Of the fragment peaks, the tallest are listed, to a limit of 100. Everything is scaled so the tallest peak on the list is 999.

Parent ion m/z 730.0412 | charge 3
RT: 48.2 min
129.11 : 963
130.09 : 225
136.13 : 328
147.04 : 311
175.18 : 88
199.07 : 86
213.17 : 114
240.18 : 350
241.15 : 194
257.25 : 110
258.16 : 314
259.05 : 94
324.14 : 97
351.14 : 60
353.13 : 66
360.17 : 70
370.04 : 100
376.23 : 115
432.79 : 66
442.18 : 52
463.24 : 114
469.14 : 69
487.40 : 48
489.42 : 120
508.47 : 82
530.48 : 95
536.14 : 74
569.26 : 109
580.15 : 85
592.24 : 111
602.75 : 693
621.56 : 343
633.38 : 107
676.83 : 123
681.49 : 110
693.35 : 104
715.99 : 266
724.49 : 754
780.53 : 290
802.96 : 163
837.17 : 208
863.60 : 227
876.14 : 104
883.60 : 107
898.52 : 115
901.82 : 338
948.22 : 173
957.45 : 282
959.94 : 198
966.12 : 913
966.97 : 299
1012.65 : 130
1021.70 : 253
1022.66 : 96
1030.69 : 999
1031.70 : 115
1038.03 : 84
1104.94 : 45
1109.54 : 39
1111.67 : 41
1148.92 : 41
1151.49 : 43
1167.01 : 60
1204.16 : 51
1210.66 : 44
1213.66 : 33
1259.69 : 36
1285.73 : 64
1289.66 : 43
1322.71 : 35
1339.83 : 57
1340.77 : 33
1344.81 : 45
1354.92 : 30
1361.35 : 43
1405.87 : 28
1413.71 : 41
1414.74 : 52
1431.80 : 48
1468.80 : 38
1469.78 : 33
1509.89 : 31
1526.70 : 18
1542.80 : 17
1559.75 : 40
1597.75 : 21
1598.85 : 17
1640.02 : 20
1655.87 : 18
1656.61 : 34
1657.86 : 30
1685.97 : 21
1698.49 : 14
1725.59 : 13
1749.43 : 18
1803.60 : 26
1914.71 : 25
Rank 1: KEEELQAALARVEEESTQK, very high
PTMs: none
Monoisotopic mass: 2187.1019 Da
Matched intensity: 50%
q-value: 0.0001
From protein: Myosin-9 (myh9.S, A0A1L8GGP5)
Position in protein: 1081-1099
Precursor neutral mass: 2187.102 Da
Order not fixed by the main ion series: L9-E14, T17-Q18
Peak assignments: 1030.69 is y18++; 129.11 is y1-H2O; 966.12 is y17++; 724.49 is prec-H2O+++; 240.18 is b2-H2O; 901.82 is y16++; 258.16 is b2; 147.04 is y1; 780.53 is y14++; 1021.70 is b18++ or y18-H2O++; 863.60 is b15++; 837.17 is y15++; 1012.65 is b9 or b18-H2O++; 376.23 is y3; 463.24 is y4; 592.24 is y5; 257.25 is y2-H2O; 580.15 is y10-H2O++ or y10-NH3++; 1414.74 is y13-NH3; 1431.80 is y13; 1289.66 is y11; 1413.71 is y13-H2O; 1559.75 is y14

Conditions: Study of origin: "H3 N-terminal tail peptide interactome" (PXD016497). The sample was taken from Xenopus laevis. Experimental condition: material: egg extract; extract: biotinylated H3.3 N-terminal tail peptide pull-down, streptavidin beads. The protease used was trypsin. The instrument in this experiment was Orbitrap Fusion; ions were fragmented by HCD. Expect fragment mass errors of up to 0.5 m/z.